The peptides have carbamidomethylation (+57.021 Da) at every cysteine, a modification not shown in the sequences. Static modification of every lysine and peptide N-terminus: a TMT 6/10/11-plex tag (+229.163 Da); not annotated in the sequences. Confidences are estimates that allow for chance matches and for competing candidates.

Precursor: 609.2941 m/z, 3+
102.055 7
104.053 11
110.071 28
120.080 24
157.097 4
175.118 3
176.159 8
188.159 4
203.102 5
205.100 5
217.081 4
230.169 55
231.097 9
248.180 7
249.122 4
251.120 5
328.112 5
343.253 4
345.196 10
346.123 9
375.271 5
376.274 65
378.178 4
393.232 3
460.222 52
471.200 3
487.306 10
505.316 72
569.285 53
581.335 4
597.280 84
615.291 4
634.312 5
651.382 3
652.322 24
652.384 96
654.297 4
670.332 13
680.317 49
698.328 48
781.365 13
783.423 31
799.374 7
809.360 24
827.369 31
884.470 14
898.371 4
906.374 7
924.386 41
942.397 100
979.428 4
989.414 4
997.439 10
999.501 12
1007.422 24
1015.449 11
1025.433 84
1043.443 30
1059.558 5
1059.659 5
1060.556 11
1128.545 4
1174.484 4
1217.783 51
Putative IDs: {"DDHTEDTMFEK": "99%"}
Calculated mass: 1824.8606 Da
Protein: Uncharacterized protein (NEMVEDRAFT_v1g245736, A7SJR7)
Precursor neutral mass: 1824.860 Da
Matched peaks: 102.055: imm(E) | 104.053: imm(M) | 110.071: imm(H) | 120.080: imm(F) | 203.102: int. TE-28 | 217.081: int. DT | 230.169: tag ion | 231.097: int. TE | 328.112: int. TED-18 | 345.196: b1 | 346.123: int. TED | 376.274: y1 | 460.222: b2 | 487.306: y2-18 | 505.316: y2 | 569.285: a3 | 597.280: b3 | 652.384: y3 | 670.332: a4 | 680.317: b4-18 | 698.328: b4 | 783.423: y4 | 799.374: a5 | 809.360: b5-18 | 827.369: b5 | 884.470: y5 | 924.386: b6-18 | 942.397: b6 | 999.501: y6 | 1015.449: a7 | 1025.433: b7-18 | 1043.443: b7 | 1128.545: y7 | 1174.484: b8

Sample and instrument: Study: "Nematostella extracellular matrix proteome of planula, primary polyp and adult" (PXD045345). The sample under study is from Nematostella vectensis. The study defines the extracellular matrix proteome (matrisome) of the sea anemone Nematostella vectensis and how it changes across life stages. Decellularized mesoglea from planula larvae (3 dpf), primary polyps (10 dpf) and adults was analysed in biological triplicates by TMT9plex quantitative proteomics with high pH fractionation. The sample: material: decellularized mesoglea (extracellular matrix). Protease used: trypsin. Spectra were acquired on Q Exactive.